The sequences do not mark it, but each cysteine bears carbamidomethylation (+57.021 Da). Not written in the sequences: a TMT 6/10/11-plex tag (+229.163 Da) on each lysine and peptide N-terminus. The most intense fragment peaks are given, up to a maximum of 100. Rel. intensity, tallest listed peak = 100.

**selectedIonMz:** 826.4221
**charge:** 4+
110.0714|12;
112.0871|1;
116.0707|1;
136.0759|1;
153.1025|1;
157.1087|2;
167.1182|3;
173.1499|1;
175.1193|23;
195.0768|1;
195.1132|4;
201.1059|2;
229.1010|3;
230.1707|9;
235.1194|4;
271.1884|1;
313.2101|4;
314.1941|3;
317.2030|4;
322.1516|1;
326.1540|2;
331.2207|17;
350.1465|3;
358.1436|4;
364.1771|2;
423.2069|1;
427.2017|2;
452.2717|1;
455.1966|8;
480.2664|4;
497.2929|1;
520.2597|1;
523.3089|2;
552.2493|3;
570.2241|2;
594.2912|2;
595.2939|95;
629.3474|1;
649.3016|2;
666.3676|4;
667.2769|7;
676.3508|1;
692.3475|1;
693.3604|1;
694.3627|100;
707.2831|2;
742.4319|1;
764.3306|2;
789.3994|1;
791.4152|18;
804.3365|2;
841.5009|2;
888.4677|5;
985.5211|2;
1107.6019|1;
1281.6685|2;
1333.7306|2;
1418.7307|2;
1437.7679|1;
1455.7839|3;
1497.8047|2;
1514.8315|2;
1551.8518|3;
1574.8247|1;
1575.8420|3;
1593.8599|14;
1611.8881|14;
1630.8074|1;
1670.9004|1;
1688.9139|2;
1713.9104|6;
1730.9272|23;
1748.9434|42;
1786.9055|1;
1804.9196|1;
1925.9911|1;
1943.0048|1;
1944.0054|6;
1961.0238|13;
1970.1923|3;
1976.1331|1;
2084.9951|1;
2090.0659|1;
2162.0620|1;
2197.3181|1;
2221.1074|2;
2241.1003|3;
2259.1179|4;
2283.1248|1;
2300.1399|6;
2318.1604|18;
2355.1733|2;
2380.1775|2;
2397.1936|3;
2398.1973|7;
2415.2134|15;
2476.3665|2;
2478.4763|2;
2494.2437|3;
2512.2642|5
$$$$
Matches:
  SYDVPPPPMEPDHPFYSNISKDRR (0.99)
PTMs: only the fixed ones
Elemental formula: C143[13C]8H226N36[15N]2O43S
Theoretical neutral mass: 3301.6596 Da
Precursor error: -0.1 ppm
Share of listed intensity explained: 86%
Cleavages seen: 15 of 23
Observed mass: 3301.659 Da
Residues whose order the peaks leave open: P11-D12, F15-D22
Fragment matches: y1 (175.1193) | y2 (331.2207) | y10 (1514.8315) | y11 (1611.8881) | y12 (1748.9434) | y14 (1961.0238) | y15 (2090.0659) | y16 (2221.1074) | y17 (2318.1604) | y18 (2415.2134) | y19 (2512.2642) | b1 (317.2030) | b2 (480.2664) | b3 (595.2939) | b4 (694.3627) | b5 (791.4152) | b6 (888.4677) | b7 (985.5211) | y1-H2O (157.1087) | y2-H2O (313.2101) | y2-NH3 (314.1941) | y10-NH3 (1497.8047) | y11-H2O (1593.8599) | y12-H2O (1730.9272) | y14-H2O (1943.0048) | y14-NH3 (1944.0054) | y17-H2O (2300.1399) | y18-H2O (2397.1936) | y18-NH3 (2398.1973) | y19-H2O (2494.2437) | b4-H2O (676.3508) | a2 (452.2717) | a4 (666.3676) | int PP-CO (167.1182) | int PP (195.1132) | int PM-CO (201.1059) | int PM (229.1010) | int HP (235.1194) | int PPM (326.1540) | int PDH (350.1465) | int PME (358.1436) | int PPPM (423.2069) | int PPME (455.1966) | int PPPPM (520.2597) | int PPPME (552.2493) | int PMEPD (570.2241) | int PPPPME (649.3016) | int PPMEPD (667.2769) | int PMEPDH (707.2831) | immonium H (110.0714) | immonium R-NH3 (112.0871) | immonium Y (136.0759) | tag ion (230.1707)

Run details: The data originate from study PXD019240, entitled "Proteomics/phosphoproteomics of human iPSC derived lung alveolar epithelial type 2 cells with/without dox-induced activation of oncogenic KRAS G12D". The sample originates from Homo sapiens. Conditions of this sample: strain: iPSC line with NKX2-1 GFP and SFTPC tdTomato reporters; material: iPSC-derived alveolar epithelial type 2 cells; genotype: doxycycline-inducible KRAS G12D in AAVS1; extract: whole proteome; tmt mix: doxycycline vs vehicle. The proteins underwent trypsin digestion. Data were collected on Q Exactive HF-X. The peak lists were processed by MaxQuant, which moves fragments of known charge to their 1+ m/z.